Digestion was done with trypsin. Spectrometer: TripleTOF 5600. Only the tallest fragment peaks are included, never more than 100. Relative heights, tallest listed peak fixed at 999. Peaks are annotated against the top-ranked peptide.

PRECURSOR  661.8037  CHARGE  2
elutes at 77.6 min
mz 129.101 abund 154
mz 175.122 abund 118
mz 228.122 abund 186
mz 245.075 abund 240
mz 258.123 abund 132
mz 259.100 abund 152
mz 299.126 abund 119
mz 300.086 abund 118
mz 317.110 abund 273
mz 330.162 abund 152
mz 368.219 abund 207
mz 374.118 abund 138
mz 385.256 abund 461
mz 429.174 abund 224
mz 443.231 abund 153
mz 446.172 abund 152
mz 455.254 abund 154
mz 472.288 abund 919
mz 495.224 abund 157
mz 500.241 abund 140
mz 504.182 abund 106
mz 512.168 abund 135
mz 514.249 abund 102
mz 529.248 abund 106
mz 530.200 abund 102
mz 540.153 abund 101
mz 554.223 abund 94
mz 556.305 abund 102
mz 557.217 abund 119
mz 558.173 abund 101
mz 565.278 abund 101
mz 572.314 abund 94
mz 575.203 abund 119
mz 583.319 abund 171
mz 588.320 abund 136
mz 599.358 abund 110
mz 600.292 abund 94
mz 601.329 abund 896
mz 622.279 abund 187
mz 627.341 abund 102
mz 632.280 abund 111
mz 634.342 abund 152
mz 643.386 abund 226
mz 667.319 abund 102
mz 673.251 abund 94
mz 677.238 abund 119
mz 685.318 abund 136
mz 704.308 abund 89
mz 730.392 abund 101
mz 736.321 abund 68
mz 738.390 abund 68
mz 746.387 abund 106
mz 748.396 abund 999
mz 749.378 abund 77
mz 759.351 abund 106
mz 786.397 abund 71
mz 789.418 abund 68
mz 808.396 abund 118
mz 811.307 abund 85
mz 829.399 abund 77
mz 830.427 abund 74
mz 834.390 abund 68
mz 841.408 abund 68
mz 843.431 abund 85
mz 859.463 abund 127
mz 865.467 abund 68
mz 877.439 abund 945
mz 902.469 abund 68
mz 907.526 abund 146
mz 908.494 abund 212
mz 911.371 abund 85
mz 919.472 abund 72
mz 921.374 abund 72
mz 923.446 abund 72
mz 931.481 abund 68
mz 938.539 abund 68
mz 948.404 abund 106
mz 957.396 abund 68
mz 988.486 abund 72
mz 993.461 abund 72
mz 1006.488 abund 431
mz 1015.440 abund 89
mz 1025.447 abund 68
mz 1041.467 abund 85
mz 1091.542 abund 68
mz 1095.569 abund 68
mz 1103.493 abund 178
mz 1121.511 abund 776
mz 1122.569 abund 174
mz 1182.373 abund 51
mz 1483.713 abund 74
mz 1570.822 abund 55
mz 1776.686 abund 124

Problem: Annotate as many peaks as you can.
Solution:
175.122: y1
385.256: y3
472.288: y4
601.329: y5
748.396: y6
877.439: y7
1006.488: y8
1121.511: y9
317.110: b3
575.203: b5
455.254: y4-NH3
583.319: y5-H2O
730.392: y6-H2O
988.486: y8-H2O
495.224: y8-NH3++
1103.493: y9-H2O
300.086: b3-NH3
558.173: b5-NH3
245.075: internal DE
374.118: internal DEE

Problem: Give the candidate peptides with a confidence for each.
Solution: SNDEEFESPLR (fairly confident)

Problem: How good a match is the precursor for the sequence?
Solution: The mass error is +10.7 ppm, as the calculated m/z is 661.7966.

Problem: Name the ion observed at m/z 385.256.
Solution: mz=385.256; ion=y3; description=the last 3 residues (PLR), charge 1+

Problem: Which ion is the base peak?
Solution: The annotation at m/z 748.396 is y6, which stands for the last 6 residues (FESPLR), charge 1+.

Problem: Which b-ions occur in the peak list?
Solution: b3 and b5.